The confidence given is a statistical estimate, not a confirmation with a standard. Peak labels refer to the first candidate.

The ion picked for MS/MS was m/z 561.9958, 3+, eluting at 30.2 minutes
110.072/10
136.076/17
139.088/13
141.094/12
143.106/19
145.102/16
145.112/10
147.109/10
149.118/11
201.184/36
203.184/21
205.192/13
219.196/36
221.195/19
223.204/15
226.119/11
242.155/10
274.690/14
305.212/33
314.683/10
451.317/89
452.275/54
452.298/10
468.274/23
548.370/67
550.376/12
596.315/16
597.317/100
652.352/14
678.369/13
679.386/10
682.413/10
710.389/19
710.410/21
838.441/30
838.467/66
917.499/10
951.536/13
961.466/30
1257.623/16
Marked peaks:
ion	m/z
imm(Y)	136.076
y2(2+)	274.690
cleaved tag	305.212
y1	451.317
b1	468.274
y2	548.370
b2	597.317
a3	682.413
b3	710.410
b4	838.467
b5	951.536
Leading candidate: (+304.21)-YELQLANPK(+304.21) (prob. 99%)
Elemental formula: C63[13C]14H126N18[15N]2O21; Calculated mass: 1682.9817 Da; Mass error: -9.6 ppm; Share of listed intensity explained: 47%; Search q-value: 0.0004; Measured neutral mass: 1682.966 Da; Residues the ladder does not order: A6-N7

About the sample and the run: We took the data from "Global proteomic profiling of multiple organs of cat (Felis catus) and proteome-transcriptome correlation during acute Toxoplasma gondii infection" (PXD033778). The biological material was derived from Felis catus. Recorded for this sample: time: 7 days post-infection. Cleaved with trypsin. Instrument | TripleTOF 5600.